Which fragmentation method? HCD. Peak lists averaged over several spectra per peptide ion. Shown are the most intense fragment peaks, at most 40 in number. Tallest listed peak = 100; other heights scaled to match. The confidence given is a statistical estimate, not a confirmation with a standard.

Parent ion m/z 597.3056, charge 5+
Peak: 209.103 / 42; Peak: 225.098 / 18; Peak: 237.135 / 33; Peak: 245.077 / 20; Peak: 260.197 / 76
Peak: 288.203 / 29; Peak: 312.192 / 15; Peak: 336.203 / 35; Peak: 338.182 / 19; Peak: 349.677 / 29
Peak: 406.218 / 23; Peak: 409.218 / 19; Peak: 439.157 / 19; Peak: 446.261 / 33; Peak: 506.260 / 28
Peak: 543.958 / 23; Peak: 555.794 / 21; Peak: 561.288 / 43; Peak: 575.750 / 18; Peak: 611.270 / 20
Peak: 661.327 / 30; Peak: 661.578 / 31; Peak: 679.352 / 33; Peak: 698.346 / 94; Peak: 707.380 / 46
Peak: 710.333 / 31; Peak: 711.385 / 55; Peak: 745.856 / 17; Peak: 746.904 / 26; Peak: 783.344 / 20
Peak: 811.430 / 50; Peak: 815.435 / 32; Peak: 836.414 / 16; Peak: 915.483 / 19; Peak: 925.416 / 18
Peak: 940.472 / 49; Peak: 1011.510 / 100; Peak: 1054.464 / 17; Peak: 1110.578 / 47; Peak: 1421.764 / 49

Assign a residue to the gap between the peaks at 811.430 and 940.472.
Peak-to-peak difference 129.042; matches glutamate (E), residue mass 129.043.

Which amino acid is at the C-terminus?
Lysine (K).

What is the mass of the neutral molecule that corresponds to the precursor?
Neutral mass: 2981.492 Da; formula: (m/z − 1.00728) × 5.

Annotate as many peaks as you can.
260.20 [y2], 446.26 [y4], 561.29 [y5], 698.35 [y6], 349.68 [y6++], 811.43 [y7], 406.22 [y7++], 940.47 [y8], 1011.51 [y9], 506.26 [y9++], 1110.58 [y10], 555.79 [y10++], 1421.76 [y13], 711.39 [y13++], 746.90 [y14++], 815.44 [y15++], 543.96 [y15+++], 915.48 [y17++], 679.35 [b8], 925.42 [b10], 1054.46 [b11], 745.86 [b15++], 209.10 [int. HA], 225.10 [int. HS], 237.14 [int. VH], 245.08 [int. DE], 312.19 [int. PTI], 336.20 [int. VVH], 338.18 [int. SLH], 409.22 [int. SLHA], 439.16 [int. HDGE]

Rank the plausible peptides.
AAVVHSGGMDEVSLHAPTIVAELHDGEIK [near certain, 99%]